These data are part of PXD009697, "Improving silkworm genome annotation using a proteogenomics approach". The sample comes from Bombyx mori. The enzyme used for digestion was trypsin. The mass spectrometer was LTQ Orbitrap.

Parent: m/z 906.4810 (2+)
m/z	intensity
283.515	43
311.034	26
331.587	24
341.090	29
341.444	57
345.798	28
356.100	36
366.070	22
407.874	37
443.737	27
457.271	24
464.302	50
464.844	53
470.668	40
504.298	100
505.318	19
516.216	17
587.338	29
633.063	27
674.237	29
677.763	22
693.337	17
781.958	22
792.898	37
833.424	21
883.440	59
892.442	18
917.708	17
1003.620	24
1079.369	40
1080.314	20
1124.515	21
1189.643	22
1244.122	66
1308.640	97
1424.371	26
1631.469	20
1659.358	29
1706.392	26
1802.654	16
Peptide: KVHEQ[Deamidated]SVEAN[Deamidated]AIPLFK
Confidence: outside chance
Fragment ions: y(14)^2+ (792.898); b(15)^2+ (833.424); b(10) (1124.515); y(11) (1189.643); b(12) (1308.640)